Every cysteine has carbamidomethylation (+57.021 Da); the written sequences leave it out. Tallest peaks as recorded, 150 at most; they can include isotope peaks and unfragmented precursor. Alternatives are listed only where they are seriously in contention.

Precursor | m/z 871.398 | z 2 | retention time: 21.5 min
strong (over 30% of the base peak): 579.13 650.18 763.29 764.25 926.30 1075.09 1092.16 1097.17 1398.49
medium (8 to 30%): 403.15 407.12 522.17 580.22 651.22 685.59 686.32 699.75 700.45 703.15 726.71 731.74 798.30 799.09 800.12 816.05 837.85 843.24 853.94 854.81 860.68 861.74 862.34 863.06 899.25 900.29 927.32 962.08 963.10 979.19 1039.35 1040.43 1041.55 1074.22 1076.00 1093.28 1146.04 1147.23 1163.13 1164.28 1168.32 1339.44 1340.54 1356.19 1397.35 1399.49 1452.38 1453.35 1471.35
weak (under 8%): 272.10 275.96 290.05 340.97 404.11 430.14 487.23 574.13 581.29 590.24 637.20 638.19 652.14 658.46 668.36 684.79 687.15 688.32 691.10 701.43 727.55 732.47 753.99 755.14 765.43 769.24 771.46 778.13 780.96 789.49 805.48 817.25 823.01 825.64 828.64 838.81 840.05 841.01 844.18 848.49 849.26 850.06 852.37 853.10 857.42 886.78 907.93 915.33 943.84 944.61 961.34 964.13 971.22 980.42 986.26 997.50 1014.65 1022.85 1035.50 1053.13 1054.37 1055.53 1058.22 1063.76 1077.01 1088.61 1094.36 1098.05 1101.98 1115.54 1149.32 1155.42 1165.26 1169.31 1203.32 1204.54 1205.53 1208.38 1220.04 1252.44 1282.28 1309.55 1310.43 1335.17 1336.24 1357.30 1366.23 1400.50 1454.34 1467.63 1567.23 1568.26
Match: CELGNELYIAGDMTR (confidence 0.99)
Matched intensity: 47%
Precursor neutral mass: 1740.781 Da
Matched peaks: 275.96 is y2 | 290.05 is b2 | 403.15 is b3 | 404.11 is b3 isotope | 407.12 is y3 | 522.17 is y4 | 574.13 is b5 | 579.13 is y5 | 580.22 is y5 isotope | 650.18 is y6 | 651.22 is y6 isotope | 703.15 is b6 | 726.71 is y13^2+ | 763.29 is y7 | 764.25 is y7 isotope | 798.30 is b7-H2O | 799.09 is b7-NH3 | 800.12 is b7-NH3 isotope | 816.05 is b7 | 862.34 is parent-H2O^2+ | 863.06 is parent-NH3^2+ | 926.30 is y8 | 927.32 is y8 isotope | 961.34 is b8-H2O | 979.19 is b8 | 1039.35 is y9 | 1040.43 is y9 isotope | 1074.22 is b9-H2O | 1092.16 is b9 | 1093.28 is b9 isotope | 1168.32 is y10 | 1169.31 is y10 isotope | 1203.32 is b11-NH3 | 1339.44 is y12 | 1340.54 is y12 isotope | 1452.38 is y13

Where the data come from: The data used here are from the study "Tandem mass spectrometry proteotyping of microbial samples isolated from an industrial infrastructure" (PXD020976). Proteolysis: trypsin. The instrument was LTQ Orbitrap. Low-resolution MS/MS; allow 0.5 m/z on fragment masses.